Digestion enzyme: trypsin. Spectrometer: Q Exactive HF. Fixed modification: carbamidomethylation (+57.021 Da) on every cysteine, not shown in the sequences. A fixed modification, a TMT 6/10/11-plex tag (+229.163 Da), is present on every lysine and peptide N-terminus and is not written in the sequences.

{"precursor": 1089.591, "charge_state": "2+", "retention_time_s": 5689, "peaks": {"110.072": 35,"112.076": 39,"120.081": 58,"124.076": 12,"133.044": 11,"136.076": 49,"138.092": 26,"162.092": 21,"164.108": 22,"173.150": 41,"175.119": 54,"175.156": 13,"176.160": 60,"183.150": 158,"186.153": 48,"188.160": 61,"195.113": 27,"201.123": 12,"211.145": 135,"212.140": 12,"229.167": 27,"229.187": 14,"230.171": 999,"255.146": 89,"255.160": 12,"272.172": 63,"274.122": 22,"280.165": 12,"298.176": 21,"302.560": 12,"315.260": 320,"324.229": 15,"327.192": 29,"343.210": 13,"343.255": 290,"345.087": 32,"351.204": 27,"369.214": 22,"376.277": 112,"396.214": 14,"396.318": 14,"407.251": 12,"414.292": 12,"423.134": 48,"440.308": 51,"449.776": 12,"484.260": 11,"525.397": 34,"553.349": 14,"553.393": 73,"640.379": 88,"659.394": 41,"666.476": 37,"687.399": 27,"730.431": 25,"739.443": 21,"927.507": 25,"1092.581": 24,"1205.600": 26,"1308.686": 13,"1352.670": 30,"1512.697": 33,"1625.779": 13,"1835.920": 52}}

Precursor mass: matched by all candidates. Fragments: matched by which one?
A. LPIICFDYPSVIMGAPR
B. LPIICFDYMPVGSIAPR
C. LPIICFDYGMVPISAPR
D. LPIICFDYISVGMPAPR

C, namely LPIICFDYGMVPISAPR.

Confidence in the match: 0.99
Explained peaks: 120.081 -> Imm-F, 133.044 -> Imm-C(cam), 136.076 -> Imm-Y, 175.119 -> y(1)+, 230.171 -> intact tag, 255.146 -> y(2)-NH3+, 272.172 -> y(2)+, 280.165 -> int. PIS-H2O, 298.176 -> int. PIS, 315.260 -> a(1)+, 324.229 -> int. PII, 343.210 -> y(3)+, 343.255 -> b(1)+, 369.214 -> int. PISA, 423.134 -> int. CFD, 440.308 -> b(2)+, 484.260 -> int. PIIC, 525.397 -> a(3)+, 553.393 -> b(3)+, 640.379 -> y(6)+, 666.476 -> b(4)+, 739.443 -> y(7)+, 927.507 -> y(9)+, 1205.600 -> y(11)+, 1308.686 -> b(9)+, 1352.670 -> y(12)+, 1512.697 -> y(13)+, 1625.779 -> y(14)+, 1835.920 -> y(16)+